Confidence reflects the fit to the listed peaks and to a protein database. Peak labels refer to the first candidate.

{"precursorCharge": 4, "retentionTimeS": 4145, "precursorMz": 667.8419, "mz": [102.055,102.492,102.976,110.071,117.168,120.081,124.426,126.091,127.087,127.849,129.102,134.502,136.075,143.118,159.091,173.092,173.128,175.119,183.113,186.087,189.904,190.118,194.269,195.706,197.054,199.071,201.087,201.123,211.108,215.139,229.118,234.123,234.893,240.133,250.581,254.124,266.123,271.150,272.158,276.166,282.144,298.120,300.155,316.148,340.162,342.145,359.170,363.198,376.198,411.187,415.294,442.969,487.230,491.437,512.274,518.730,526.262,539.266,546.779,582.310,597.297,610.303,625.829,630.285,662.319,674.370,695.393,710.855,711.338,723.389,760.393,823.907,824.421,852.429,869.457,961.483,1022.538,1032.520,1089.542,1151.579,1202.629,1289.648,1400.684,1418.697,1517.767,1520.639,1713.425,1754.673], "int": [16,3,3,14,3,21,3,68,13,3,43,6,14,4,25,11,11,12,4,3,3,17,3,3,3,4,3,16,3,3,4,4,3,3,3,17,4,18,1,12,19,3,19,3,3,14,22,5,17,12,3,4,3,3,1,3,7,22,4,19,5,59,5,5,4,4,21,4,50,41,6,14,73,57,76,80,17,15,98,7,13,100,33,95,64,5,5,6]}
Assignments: y1 (175.119), y2 (276.166), y3 (363.198), y4 (526.262), y5 (597.297), y6 (711.338), y7 (824.421), y8 (961.483), y9 (1032.520), y10 (1089.542), y11 (1202.629), y12 (1289.648), y13 (1418.697), y14 (1517.767), y15++ (823.907), b2 (271.150), b5 (539.266), b6 (610.303), b7 (723.389), b8 (852.429), b9 (1022.538), b10 (1151.579), b11++ (625.829), y13-H2O (1400.684), b2-NH3 (254.124), a6 (582.310), a7 (695.393), int. SI-CO (173.128), int. SI-H2O (183.113), int. NA (186.087), int. SI (201.123), int. EV-H2O (211.108), int. EV (229.118), int. GAH (266.123), int. EK(+42.01)-CO (272.158), int. EK(+42.01)-H2O (282.144), int. EK(+42.01) (300.155), int. VES (316.148), int. PGNA (340.162), E immonium (102.055), H immonium (110.071), K(ac)-NH3 immonium (126.091), Y immonium (136.075), K(ac) immonium (143.118)
Putative IDs: {"NRPGNALEK(+42.01)EVESIGAHLNAYSTR": "confident, 99%"}
Modifications: acetylation on K9; Calculated mass: 2667.3365 Da; Backbone bonds with an ion: 20 of 23; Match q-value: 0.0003; Source protein: Cytochrome b-c1 complex subunit 1, mitochondrial (Uqcrc1, Q9CZ13); Position in protein: 103-126; Taxon: Mus musculus; Observed mass: 2667.338 Da; Order not fixed by the main ion series: N1-R2, P3-N5

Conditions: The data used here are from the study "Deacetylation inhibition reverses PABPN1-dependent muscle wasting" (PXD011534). The sample comes from Mus musculus. Muscle protein reduced (DTT), alkylated (IAA), trypsin-digested; acetyl-lysine peptides enriched with PTMScan immunoaffinity beads, C18 cleanup; one-hour gradient on Q Exactive HF, technical duplicates. Conditions of this sample: genotype: PABPN1 knockdown (shRNA); extract: acetyl-lysine peptide enrichment. The sample was digested using trypsin.